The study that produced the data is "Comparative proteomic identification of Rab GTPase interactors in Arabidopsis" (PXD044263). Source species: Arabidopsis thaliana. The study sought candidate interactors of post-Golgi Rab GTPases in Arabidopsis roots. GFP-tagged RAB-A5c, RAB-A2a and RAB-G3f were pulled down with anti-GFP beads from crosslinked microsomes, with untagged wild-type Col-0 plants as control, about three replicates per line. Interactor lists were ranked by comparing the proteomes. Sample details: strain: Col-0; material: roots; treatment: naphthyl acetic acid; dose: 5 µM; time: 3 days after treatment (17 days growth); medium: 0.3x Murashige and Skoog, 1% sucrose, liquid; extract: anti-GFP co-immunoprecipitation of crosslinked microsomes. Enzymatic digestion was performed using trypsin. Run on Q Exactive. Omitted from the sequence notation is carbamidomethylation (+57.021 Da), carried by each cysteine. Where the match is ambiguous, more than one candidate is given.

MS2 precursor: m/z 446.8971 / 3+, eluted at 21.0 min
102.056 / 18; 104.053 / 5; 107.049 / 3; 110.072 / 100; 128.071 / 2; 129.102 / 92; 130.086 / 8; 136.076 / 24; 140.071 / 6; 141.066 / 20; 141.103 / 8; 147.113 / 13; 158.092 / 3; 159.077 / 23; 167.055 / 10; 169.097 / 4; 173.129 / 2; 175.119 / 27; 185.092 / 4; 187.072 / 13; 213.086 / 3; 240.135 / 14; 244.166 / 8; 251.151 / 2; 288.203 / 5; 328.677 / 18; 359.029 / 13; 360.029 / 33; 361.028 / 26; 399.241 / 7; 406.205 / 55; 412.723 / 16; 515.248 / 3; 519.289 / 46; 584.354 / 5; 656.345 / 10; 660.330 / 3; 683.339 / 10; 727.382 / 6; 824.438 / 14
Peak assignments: 175.119 -> y1 +R; 406.205 -> y4 +GSS; 519.289 -> y5 +L; 656.345 -> y6 +H; 328.677 -> y6^2; 727.382 -> y7 +A; 824.438 -> y8 +P; 412.723 -> y8^2; 187.072 -> b2 +GE; 515.248 -> b5 +EKA; 683.339 -> b7 +PA; 158.092 -> y1-NH3; 159.077 -> a2; 141.103 -> int. AP-CO; 169.097 -> int. AP; 240.135 -> int. APA; 251.151 -> int. HL; 102.056 -> Imm-E; 110.072 -> Imm-H
Peptide candidates: {"GEEKAPAHLGSSR": "near certain, 99%"}
Molecular formula: C55H91N19O20; Mass error: +0.5 ppm; Backbone bonds with an ion: 7 of 12; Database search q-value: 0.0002; Observed mass: 1337.669 Da; Stretches of unproven order: G1-E2, E3-A5, G10-S12